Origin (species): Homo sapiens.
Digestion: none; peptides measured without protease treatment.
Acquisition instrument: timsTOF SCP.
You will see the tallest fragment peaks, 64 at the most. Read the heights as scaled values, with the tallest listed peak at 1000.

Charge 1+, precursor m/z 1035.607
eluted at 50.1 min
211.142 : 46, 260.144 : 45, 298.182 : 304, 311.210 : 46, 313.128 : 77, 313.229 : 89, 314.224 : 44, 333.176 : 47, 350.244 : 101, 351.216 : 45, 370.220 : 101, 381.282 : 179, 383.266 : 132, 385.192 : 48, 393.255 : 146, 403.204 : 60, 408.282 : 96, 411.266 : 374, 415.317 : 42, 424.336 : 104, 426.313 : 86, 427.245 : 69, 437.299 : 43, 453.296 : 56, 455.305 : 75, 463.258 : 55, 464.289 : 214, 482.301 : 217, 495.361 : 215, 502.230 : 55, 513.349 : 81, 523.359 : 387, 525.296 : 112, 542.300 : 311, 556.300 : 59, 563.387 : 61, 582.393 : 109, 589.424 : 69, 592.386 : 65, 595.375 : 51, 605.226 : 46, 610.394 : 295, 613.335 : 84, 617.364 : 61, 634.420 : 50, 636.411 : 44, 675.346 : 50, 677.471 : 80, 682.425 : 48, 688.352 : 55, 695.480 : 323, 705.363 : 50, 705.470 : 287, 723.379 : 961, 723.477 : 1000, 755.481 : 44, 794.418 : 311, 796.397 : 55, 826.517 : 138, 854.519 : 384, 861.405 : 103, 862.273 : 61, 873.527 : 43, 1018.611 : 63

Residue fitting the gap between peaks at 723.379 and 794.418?
Difference 71.039, in line with alanine (A) (residue mass 71.037).

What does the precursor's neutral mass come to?
A neutral mass of 1034.600 Da follows from (m/z − 1.00728) × 1.

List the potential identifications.
KLAPISIMY
Probability: 99%
Competing matches: none

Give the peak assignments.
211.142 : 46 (internal-PI), 260.144 : 45 (?), 298.182 : 304 (internal-PIS), 311.210 : 46 (?), 313.128 : 77 (y2), 313.229 : 89 (b3), 314.224 : 44 (?), 333.176 : 47 (?), 350.244 : 101 (?), 351.216 : 45 (?), 370.220 : 101 (?), 381.282 : 179 (?), 383.266 : 132 (?), 385.192 : 48 (?), 393.255 : 146 (b4-17), 403.204 : 60 (?), 408.282 : 96 (?), 411.266 : 374 (internal-PISI), 415.317 : 42 (?), 424.336 : 104 (?), 426.313 : 86 (?), 427.245 : 69 (?), 437.299 : 43 (?), 453.296 : 56 (?), 455.305 : 75 (?), 463.258 : 55 (?), 464.289 : 214 (?), 482.301 : 217 (?), 495.361 : 215 (a5), 502.230 : 55 (?), 513.349 : 81 (?), 523.359 : 387 (b5), 525.296 : 112 (?), 542.300 : 311 (internal-PISIM), 556.300 : 59 (?), 563.387 : 61 (?), 582.393 : 109 (a6), 589.424 : 69 (?), 592.386 : 65 (b6-18), 595.375 : 51 (?), 605.226 : 46 (?), 610.394 : 295 (b6), 613.335 : 84 (?), 617.364 : 61 (?), 634.420 : 50 (?), 636.411 : 44 (?), 675.346 : 50 (?), 677.471 : 80 (?), 682.425 : 48 (?), 688.352 : 55 (?), 695.480 : 323 (a7), 705.363 : 50 (y6-18), 705.470 : 287 (b7-18), 723.379 : 961 (y6), 723.477 : 1000 (b7), 755.481 : 44 (?), 794.418 : 311 (y7), 796.397 : 55 (?), 826.517 : 138 (a8), 854.519 : 384 (b8), 861.405 : 103 (?), 862.273 : 61 (?), 873.527 : 43 (?), 1018.611 : 63 (?)

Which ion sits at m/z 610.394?
For m/z 610.394, the assignment is b6: the first 6 residues (KLAPIS), charge 1+.

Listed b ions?
b3, b5, b6, b7 and b8.